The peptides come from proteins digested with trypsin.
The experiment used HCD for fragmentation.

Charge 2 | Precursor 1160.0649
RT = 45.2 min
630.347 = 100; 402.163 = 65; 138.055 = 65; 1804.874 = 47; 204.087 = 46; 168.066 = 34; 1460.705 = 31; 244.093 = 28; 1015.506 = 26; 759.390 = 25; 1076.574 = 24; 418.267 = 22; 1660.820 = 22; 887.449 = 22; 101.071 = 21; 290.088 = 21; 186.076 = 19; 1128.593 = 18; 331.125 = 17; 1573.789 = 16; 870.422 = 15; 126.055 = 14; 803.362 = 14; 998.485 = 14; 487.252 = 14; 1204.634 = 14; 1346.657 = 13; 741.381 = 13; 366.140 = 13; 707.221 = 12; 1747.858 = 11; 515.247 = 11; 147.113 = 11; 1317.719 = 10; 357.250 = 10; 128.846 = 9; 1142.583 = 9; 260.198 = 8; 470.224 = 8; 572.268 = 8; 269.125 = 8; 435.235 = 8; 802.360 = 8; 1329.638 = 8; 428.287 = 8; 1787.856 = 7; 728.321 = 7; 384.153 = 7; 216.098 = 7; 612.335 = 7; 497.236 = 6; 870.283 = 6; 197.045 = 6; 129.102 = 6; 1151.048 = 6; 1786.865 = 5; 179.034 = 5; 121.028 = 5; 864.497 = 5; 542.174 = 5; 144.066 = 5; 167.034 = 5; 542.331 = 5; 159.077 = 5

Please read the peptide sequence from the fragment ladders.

The 2+ precursor ion, m/z 1160.0649, has neutral mass 2318.115 Da.

y ions read from the C-terminal end; the starting point is water plus a proton (19.018):
y1 147.113: +128.095 = K
y2 260.198: +113.085 = L/I
y4 418.267: +158.069 = a mass that would fit A + S, or G + T
y6 630.347: +212.080 = a mass that would fit D + P
y7 759.390: +129.043 = E
y8 887.449: +128.059 = Q
y9 1015.506: +128.057 = Q
y10 1128.593: +113.087 = L/I
y? 1346.657: +218.064 = a mass that would fit A + M(+15.99), or M + S
y? 1460.705: +114.048 = N
y? 1573.789: +113.084 = L/I
y? 1660.820: +87.031 = S
y? 1747.858: +87.038 = S
y? 1804.874: +57.016 = G
Remainder from the last y ion to MH+: 514.25 = residues left unassigned

b series, read from the N-terminus, beginning at a proton (1.007):
b2 159.077: +158.070 = a mass that would fit A + S, or G + T
b4 402.163: +243.086 = a mass that would fit D + Q, or E + N, or G + W
b5 515.247: +113.084 = L/I
b6 572.268: +57.021 = G

From these steps alone: <gap 158.070><gap 243.086>LGSSLN<gap 218.064>LQQE<gap 212.080><gap 158.069>LK. Any L could be I.

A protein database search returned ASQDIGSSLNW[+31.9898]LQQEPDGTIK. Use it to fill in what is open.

AS weighs 158.069, for the gap of 158.070.
QD weighs 243.086, for the gap of 243.086.
W[+31.9898] weighs 218.069, for the gap of 218.064.
PD weighs 212.080, for the gap of 212.080.
GT weighs 158.069, for the gap of 158.069.
The peptide's calculated mass is 2318.103 Da.

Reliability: probable, 90%
What each peak is: 147.11 (y1) | 260.20 (y2) | 418.27 (y4) | 630.35 (y6) | 759.39 (y7) | 887.45 (y8) | 1015.51 (y9) | 1128.59 (y10) | 1346.66 (y11) | 1460.71 (y12) | 1573.79 (y13) | 1660.82 (y14) | 1747.86 (y15) | 1804.87 (y16) | 159.08 (b2) | 402.16 (b4) | 515.25 (b5) | 572.27 (b6) | 129.10 (y1-18) | 612.34 (y6-18) | 741.38 (y7-18) | 870.42 (y8-17) | 998.49 (y9-17) | 1329.64 (y11-17) | 1786.87 (y16-18) | 1787.86 (y16-17) | 269.13 (b3-18) | 384.15 (b4-18) | 497.24 (b5-18) | 728.32 (b8-18) | 487.25 (a5) | 1151.05 (precursor-18(2+)) | 216.10 (int SQ) | 244.09 (int QD) | 331.13 (int SQD) | 101.07 (imm(Q))